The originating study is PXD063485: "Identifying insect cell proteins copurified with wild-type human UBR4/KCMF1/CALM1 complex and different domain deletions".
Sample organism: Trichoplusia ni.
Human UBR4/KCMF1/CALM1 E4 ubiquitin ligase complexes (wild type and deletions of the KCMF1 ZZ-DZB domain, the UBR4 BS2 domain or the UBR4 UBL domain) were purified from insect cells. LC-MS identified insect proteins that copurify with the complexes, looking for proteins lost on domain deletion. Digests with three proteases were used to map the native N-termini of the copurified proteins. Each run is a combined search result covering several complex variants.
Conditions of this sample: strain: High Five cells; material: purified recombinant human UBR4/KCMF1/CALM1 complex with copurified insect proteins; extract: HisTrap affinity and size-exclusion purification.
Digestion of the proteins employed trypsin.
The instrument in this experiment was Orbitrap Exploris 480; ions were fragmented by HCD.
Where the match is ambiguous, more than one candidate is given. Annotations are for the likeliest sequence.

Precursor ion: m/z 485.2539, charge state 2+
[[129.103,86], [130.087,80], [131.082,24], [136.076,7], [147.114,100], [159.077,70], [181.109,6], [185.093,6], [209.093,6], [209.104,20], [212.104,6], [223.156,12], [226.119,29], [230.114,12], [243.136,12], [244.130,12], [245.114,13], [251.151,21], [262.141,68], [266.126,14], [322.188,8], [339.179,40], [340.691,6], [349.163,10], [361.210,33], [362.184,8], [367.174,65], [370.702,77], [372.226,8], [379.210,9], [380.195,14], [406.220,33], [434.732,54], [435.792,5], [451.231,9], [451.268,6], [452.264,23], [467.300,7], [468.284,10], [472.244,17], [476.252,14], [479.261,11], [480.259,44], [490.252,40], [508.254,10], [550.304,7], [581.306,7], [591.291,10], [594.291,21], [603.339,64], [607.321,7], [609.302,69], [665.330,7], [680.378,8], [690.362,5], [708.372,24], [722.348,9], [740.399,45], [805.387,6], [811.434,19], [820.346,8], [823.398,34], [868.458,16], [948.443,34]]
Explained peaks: 147.114 [y1], 262.141 [y2], 361.210 [y3], 490.252 [y4], 603.339 [y5], 740.399 [y6], 370.702 [y6++], 811.434 [y7], 406.220 [y7++], 868.458 [y8], 434.732 [y8++], 159.077 [b2], 230.114 [b3], 367.174 [b4], 480.259 [b5], 609.302 [b6], 708.372 [b7], 823.398 [b8], 129.103 [y1-H2O], 130.087 [y1-NH3], 244.130 [y2-H2O], 245.114 [y2-NH3], 472.244 [y4-H2O], 212.104 [b3-H2O], 349.163 [b4-H2O], 591.291 [b6-H2O], 690.362 [b7-H2O], 805.387 [b8-H2O], 131.082 [a2], 339.179 [a4], 452.264 [a5], 581.306 [a6], 680.378 [a7], 476.252 [prec-H2O++], 181.109 [internal AH-CO], 209.104 [internal AH], 223.156 [internal HI-CO], 243.136 [internal IE], 251.151 [internal HI], 266.126 [internal GAH], 322.188 [internal AHI], 362.184 [internal HIE-H2O], 379.210 [internal GAHI], 380.195 [internal HIE], 451.231 [internal AHIE], 479.261 [internal HIEV]
Interpretation: TGAHIEVDK - 99%
Theoretical neutral mass: 968.4927 Da
Error: +0.6 ppm
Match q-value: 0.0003
Source protein: Ankyrin repeat domain-containing protein 17 isoform X1 (LOC113496677, A0A7E5VUF2)
Position in protein: 1938-1946
Cleavage: one end was not made by the enzyme
Order not fixed by the main ion series: none